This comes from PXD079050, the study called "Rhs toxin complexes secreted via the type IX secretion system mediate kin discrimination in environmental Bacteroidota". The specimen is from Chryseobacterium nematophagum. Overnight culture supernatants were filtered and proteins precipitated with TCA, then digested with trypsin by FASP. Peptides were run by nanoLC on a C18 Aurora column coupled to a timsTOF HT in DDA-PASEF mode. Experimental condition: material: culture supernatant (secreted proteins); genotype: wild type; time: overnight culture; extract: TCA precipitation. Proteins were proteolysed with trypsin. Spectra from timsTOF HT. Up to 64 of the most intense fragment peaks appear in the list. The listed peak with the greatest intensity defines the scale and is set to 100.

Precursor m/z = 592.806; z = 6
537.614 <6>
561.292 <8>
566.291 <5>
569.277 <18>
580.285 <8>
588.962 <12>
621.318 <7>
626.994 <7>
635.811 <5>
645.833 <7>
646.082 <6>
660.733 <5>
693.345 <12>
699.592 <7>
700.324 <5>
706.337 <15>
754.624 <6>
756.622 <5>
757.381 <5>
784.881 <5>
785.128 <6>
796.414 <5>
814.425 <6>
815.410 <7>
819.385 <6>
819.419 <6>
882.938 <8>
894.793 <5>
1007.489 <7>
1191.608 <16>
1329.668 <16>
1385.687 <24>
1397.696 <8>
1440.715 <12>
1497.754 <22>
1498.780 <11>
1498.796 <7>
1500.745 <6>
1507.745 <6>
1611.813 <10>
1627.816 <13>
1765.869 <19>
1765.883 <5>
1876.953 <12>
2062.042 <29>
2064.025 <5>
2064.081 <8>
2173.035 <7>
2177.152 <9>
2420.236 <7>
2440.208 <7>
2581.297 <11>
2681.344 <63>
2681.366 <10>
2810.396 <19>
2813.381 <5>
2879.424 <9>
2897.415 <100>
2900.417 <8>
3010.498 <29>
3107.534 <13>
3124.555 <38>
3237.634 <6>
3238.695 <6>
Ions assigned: y4+ 569.277, y5+ 706.337, y6+ 819.419, y8+ 1007.489, y10+ 1191.608, y12+ 1385.687, y12++ 693.345, y13+ 1498.780, y14+ 1627.816, y14++ 814.425, y15++ 882.938, y15+++ 588.962, y18+ 2064.081, y19+ 2177.152, y21+ 2420.236, y23+ 2681.344, y24+ 2810.396, y25+ 2897.415, y26+ 3010.498, y27+ 3124.555, y28+ 3237.634, y25-H2O+ 2879.424, y25-NH3++ 1440.715, y27-NH3+ 3107.534
ID: VNTINLSETC[Carbamidomethyl]DKISVIHEIGHALGMIHEHQR
Est. probability: 0.99
Theoretical neutral mass: 3550.7773 Da; Intensity explained: 59%; Cleavages seen: 18 of 30; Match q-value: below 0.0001; Residues whose order the peaks leave open: V1-T3, T9-C10, D11-K12, S14-I16, G20-H21, A22-L23, G24-M25, E28-R31